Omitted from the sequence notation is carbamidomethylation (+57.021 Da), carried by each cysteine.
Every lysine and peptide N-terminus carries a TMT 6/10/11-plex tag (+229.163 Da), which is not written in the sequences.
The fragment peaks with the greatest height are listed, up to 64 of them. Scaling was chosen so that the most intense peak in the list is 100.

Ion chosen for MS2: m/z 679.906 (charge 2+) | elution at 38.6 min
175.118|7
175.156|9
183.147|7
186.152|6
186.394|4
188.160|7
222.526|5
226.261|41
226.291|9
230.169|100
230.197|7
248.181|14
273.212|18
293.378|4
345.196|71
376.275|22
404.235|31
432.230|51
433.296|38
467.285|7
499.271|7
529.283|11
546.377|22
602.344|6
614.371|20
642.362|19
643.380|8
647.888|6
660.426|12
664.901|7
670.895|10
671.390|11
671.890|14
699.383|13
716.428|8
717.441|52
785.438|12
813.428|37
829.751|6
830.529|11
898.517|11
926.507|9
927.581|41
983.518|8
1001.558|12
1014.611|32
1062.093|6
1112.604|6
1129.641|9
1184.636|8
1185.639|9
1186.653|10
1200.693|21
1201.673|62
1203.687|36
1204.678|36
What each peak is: 230.17 is cleaved tag; 345.20 is b1; 376.28 is y1; 404.24 is a2; 432.23 is b2; 433.30 is y2; 529.28 is b3; 546.38 is y3; 614.37 is a4; 642.36 is b4; 660.43 is y4; 670.90 is precursor-H2O++; 671.39 is precursor-NH3++; 671.89 is precursor-NH3++ isotope; 699.38 is b5; 717.44 is y5; 785.44 is a6; 813.43 is b6; 830.53 is y6; 898.52 is a7; 926.51 is b7; 927.58 is y7; 983.52 is b8; 1014.61 is y8
Shortlist:
#1 DSPIGNLGK (confidence 0.99)
Modified residues: only the fixed ones; Formula: C54[13C]8H105N13[15N]2O18; Matched intensity: 62%; Bond coverage: 8 of 8; Protein match: Microtubule cross-linking factor 1 (MTCL1, Q9Y4B5); Protein's organism: Homo sapiens; Neutral mass: 1357.797 Da; Residues the ladder does not order: none

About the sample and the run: Organism of origin: Homo sapiens. Experimental condition: strain: SaOS-2; material: osteosarcoma cells; tmt mix: MST4 overexpression and empty vector control, three replicates each. The digesting enzyme was trypsin. The spectra come from Orbitrap Fusion, and fragmentation was by HCD.